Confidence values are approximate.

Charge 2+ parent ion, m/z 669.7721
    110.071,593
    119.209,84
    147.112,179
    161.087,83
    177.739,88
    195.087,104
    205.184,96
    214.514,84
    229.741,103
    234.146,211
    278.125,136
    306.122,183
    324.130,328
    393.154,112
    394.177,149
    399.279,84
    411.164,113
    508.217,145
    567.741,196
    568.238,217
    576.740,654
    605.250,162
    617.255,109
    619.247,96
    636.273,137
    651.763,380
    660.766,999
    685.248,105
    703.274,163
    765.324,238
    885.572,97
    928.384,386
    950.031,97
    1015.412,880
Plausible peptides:
- EGHSYEQNC(+57.02)SK (prob. 0.99)
Mods: carbamidomethylation on C9
Calculated mass: 1337.5306 Da
Share of listed intensity explained: 82%
Backbone bonds with an ion: 10 of 10
Protein match: NADH dehydrogenase [ubiquinone] 1 beta subcomplex subunit 10 (NDUFB10, A0A2U9CSA9)
Protein positions: 117-127
Organism: Scophthalmus maximus
Annotation: 110.071 is Imm-H; 147.112 is y1; 195.087 is internal GH; 234.146 is y2; 306.122 is b3-H2O; 324.130 is b3; 393.154 is b4-H2O; 394.177 is y3; 411.164 is b4; 508.217 is y4; 567.741 is y9-H2O++; 568.238 is y9-H2O++ iso1; 576.740 is y9++; 605.250 is y10++; 619.247 is y5-NH3; 636.273 is y5; 660.766 is parent-H2O++; 685.248 is b6-H2O; 703.274 is b6; 765.324 is y6; 928.384 is y7; 1015.412 is y8

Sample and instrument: This one is from Scophthalmus maximus. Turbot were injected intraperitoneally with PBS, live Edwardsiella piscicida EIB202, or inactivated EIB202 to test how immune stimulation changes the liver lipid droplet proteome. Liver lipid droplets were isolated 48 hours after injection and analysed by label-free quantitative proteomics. Sample conditions: material: liver lipid droplets; time: 48 hours post-injection; treatment: PBS injection (control). Digestion protease: trypsin. The fragmentation method was HCD, and the measurements were made on Q Exactive HF.